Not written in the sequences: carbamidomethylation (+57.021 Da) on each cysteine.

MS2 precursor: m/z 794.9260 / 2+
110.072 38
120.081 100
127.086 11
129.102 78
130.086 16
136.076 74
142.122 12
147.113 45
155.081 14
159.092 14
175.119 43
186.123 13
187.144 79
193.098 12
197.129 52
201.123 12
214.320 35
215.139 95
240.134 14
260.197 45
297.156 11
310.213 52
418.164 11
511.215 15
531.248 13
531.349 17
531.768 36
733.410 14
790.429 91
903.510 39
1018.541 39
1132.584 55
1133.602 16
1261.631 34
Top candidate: LTLENDLGSDSAIIK
Confidence: 99%
Mods: none; Molecular formula: C68H117N17O26; Calculated mass: 1587.8356 Da; Matched intensity: 60%; Backbone bonds with an ion: 10 of 14; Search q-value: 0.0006; Stretches of unproven order: L1-T2, S9-D10, S11-I13
Peak annotations: y1 (147.113), y2 (260.197), y5 (531.349), y7 (733.410), y8 (790.429), y9 (903.510), y10 (1018.541), y11 (1132.584), y12 (1261.631), b2 (215.139), y1-H2O (129.102), y1-NH3 (130.086), b2-H2O (197.129), b3-H2O (310.213), a2 (187.144)

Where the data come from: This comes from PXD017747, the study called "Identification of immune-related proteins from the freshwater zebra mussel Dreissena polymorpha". Organism(s): Dreissena polymorpha. The study looks for immune proteins of the zebra mussel Dreissena polymorpha by exposing pooled hemolymph ex vivo for 4 h to the protozoan Cryptosporidium parvum or to RNA poly I:C (a virus mimic), against unexposed controls. Hemocytes and plasma were analysed separately by label-free shotgun proteomics, with five replicates per condition and compartment. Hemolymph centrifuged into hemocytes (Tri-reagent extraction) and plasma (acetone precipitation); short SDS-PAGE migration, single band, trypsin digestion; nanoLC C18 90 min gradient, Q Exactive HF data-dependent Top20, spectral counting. For digestion, trypsin was used. Acquisition instrument: Q Exactive HF.